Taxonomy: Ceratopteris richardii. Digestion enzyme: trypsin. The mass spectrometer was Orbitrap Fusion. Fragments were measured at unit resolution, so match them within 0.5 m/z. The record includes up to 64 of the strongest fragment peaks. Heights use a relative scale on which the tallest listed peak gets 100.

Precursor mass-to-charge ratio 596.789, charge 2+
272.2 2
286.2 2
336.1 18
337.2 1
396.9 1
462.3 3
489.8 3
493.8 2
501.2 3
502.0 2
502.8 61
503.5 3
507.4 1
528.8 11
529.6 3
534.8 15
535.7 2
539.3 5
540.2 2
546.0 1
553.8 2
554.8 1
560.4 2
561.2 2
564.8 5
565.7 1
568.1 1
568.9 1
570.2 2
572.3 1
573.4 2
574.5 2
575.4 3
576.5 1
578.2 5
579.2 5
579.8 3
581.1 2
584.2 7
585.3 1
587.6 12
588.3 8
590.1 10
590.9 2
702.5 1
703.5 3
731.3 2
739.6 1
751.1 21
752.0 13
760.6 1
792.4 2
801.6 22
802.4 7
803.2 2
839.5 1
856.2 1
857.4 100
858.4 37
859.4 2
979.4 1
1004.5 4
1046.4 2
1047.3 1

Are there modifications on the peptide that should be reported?
Yes, this peptide has oxidation on M3.

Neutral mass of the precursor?
Applying (m/z − 1.00728) × 2 yields 1191.563 Da.

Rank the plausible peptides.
{"GMM(+15.99)PGIQDSLK": "99%"}

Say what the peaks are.
336.1 b3 | 462.3 y4 | 502.8 y9++ | 587.6 precursor-H2O++ | 590.1 y5 | 857.4 y8 | 858.4 y8 13C | 1004.5 y9 | 1046.4 b10 | 1047.3 b10 13C

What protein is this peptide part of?
Ferredoxin--NADP reductase, chloroplastic (KP509_39G037900, A0A8T2Q0I3), residues 341 to 351.